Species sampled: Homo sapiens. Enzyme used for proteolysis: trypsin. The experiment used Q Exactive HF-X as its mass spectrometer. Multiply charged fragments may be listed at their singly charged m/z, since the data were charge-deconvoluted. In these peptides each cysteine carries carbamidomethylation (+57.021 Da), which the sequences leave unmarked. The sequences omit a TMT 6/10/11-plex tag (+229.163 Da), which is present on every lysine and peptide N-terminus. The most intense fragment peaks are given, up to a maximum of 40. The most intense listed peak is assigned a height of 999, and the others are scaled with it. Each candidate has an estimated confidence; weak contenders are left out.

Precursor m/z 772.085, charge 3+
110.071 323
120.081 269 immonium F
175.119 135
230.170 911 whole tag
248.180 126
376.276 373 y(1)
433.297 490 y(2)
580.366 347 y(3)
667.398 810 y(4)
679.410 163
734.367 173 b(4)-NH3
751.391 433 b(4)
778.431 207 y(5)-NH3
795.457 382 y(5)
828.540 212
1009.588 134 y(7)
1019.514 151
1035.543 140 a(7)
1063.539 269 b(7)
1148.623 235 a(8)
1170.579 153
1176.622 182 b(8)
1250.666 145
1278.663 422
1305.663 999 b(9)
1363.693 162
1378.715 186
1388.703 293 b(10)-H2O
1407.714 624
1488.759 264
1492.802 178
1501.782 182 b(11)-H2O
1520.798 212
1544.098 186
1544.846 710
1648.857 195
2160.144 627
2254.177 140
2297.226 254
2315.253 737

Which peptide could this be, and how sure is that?
SYRDPNTIETLQSFGK (0.99)